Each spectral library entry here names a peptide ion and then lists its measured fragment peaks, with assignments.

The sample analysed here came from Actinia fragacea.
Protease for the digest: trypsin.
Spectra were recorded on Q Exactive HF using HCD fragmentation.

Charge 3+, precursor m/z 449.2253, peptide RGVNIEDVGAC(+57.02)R
(102.0550,64) Imm-E; (104.0529,14);
(110.0712,68); (120.0806,45);
(124.0390,14); (129.1019,100);
(130.0860,33); (136.0753,44);
(141.0654,38); (147.1122,56);
(156.0764,15); (157.0965,12);
(159.0760,43); (173.1278,24);
(175.1183,24) y1; (183.1122,11);
(185.0914,12); (185.1642,12);
(187.0705,23); (187.1071,13);
(200.1387,16); (227.1017,9);
(231.0964,9); (235.1062,19);
(237.0899,9); (241.0809,11);
(243.1331,9); (253.1285,11);
(260.1953,16); (278.1521,11);
(316.1277,12); (336.2065,10);
(354.1392,10); (356.6961,10);
(359.6905,10); (367.2012,15);
(368.7204,29); (406.1843,14) y3;
(413.7167,11); (427.2398,72) b4;
(463.2059,86) y4; (477.2456,8);
(498.7507,10); (512.3290,33) a5;
(517.2687,9); (519.2536,12);
(538.2673,8); (540.3229,34) b5;
(562.2750,26) y5; (590.3262,12);
(595.2877,12) y11++; (607.2878,9);
(671.4041,15); (677.3005,41) y6;
(696.3354,10); (713.3855,8);
(733.3924,10); (736.4311,39);
(741.3369,10); (775.3976,10);
(776.3990,12); (784.3921,58) b7;
(806.3431,8) y7; (847.3897,11)
Estimated confidence: 99%